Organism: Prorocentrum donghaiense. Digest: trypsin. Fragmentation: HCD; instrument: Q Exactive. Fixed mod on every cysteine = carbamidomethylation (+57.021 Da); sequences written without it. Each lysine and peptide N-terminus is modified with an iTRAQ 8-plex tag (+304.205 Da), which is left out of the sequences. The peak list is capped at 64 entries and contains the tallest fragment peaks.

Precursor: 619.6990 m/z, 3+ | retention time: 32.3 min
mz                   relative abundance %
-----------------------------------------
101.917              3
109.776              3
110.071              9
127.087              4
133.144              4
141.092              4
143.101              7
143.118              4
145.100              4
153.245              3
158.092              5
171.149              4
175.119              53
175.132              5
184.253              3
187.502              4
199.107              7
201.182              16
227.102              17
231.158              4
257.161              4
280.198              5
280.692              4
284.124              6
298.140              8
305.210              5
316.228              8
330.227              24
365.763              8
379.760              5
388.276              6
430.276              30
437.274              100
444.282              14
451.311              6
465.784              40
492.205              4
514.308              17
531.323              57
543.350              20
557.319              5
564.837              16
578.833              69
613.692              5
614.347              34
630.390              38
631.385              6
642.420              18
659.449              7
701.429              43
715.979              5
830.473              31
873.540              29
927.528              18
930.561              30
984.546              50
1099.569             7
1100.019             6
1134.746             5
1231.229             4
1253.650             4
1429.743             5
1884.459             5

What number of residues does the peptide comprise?
A total of 15 residues.

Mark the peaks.
175.12: y1
430.28: y4
531.32: y5
630.39: y6
701.43: y7
830.47: y8
927.53: y9
984.55: y10
1099.57: y11
231.16: b1²⁺
280.69: b2²⁺
659.45: b3
330.23: b3²⁺
379.76: b4²⁺
873.54: b5
437.27: b5²⁺
930.56: b6
465.78: b6²⁺
514.31: b7²⁺
578.83: b8²⁺
614.35: b9²⁺
158.09: y1-NH3
257.16: y2-NH3
543.35: b2-NH3
642.42: b3-NH3
613.69: p-H2O³⁺
199.11: int PE-CO
227.10: int PE
284.12: int GPE
298.14: int PEA
305.21: intact tag

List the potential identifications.
RVVVDGPEAVTGVVR (confident)

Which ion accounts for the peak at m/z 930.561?
At m/z 930.561: b6, corresponding to the first 6 residues (RVVVDG), charge 1+.